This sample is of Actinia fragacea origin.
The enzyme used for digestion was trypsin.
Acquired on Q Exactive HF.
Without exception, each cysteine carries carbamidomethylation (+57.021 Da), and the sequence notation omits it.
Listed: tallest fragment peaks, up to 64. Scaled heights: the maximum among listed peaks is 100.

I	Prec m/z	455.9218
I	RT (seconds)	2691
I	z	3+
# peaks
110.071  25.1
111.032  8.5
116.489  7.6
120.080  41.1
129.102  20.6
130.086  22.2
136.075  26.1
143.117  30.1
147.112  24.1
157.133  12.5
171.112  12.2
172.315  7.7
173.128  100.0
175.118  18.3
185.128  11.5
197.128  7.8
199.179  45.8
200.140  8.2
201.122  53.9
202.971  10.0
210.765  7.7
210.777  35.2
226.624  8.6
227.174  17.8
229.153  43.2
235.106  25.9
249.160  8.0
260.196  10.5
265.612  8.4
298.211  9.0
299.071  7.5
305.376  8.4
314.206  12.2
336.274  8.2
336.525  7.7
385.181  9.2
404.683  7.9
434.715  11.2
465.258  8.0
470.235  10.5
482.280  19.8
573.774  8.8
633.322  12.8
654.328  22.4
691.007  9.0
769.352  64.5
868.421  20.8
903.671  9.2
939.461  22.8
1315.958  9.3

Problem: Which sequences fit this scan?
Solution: SLLLAVDGDGHLR (very strong, 99%)

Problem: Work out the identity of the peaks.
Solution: 173.128 = a2+; 769.352 = y7+; 201.122 = b2+; 199.179 = internal-LL-CO; 143.117 = internal-AV-CO; 110.071 = Imm-H; 939.461 = y9+; 654.328 = y6+; 868.421 = y8+; 482.280 = y4+; 175.118 = y1+; 227.174 = internal-LL; 157.133 = internal-LA-CO; 314.206 = b3+; 171.112 = internal-AV; 185.128 = internal-LA; 434.715 = y8++; 470.235 = y9++; 385.181 = y7++; 298.211 = internal-LLA; 465.258 = y4-NH3+

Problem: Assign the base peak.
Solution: m/z 173.128, ion a2+, the first 2 residues (SL), charge 1+, minus CO.

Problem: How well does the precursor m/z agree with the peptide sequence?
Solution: Using the theoretical m/z of 455.9210, one obtains an error of +1.7 ppm.

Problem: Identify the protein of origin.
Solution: Uncharacterized protein LOC116296969 (LOC116296969, A0A6P8HX61, Actinia tenebrosa), residues 157 to 169.